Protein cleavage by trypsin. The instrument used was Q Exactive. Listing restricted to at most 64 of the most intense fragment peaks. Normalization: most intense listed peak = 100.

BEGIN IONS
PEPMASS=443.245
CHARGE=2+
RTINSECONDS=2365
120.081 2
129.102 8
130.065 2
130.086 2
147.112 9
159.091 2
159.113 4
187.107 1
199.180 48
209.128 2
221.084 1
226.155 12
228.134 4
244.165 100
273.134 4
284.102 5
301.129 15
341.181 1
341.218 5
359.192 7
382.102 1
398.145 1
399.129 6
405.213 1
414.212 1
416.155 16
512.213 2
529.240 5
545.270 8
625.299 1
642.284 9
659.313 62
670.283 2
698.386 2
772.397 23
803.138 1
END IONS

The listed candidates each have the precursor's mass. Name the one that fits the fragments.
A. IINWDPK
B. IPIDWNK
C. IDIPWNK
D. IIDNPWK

Option A. Series b and y, matched ions: 7 for A, 2 for B, 2 for C and 3 for D.

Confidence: 0.99
What each peak is: y1-H2O at 129.102, y1-NH3 at 130.086, y1 at 147.112, imm. W at 159.091, a2 at 199.180, y2-H2O at 226.155, int. IN at 228.134, y2 at 244.165, int. NW-CO at 273.134, int. NW at 301.129, y3-H2O at 341.181, b3 at 341.218, y3 at 359.192, int. INW at 414.212, int. NWD at 416.155, int. INWD at 529.240, y4 at 545.270, b5-NH3 at 625.299, y5-NH3 at 642.284, y5 at 659.313, y6 at 772.397